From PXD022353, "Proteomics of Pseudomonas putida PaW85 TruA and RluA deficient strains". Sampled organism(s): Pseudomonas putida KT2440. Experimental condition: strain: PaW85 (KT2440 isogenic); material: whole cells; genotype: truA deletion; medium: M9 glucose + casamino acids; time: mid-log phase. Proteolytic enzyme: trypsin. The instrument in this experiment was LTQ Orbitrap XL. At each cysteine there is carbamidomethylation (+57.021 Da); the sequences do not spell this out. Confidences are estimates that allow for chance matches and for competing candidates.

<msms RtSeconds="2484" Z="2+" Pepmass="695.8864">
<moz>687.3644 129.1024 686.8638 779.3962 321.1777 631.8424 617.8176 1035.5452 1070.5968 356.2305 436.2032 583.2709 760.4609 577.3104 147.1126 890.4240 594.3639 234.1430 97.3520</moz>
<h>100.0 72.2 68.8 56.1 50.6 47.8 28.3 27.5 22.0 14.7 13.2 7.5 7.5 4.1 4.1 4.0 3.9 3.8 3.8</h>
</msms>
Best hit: KAGVKQPVFDSSK, probability 99%
Precursor error: -2.4 ppm
Matched intensity: 79%
Bonds covered: 8 of 12
Protein match: Sodium/alanine symporter (PP_0496, Q88QJ5)
Position in protein: 436-448
Protein's organism: Pseudomonas putida
Observed mass: 1389.758 Da
Residues the ladder does not order: A2-V4, K5-Q6, P7-V8
Peak identities: [(129.10, "y1-H2O"), (147.11, "y1"), (234.14, "y2"), (321.18, "y3"), (356.23, "b4"), (436.20, "y4"), (583.27, "y5"), (594.36, "b6-H2O"), (631.84, "y12++"), (687.36, "parent-NH3++"), (779.40, "y7"), (890.42, "y8-NH3"), (1035.55, "y9"), (1070.60, "b10")]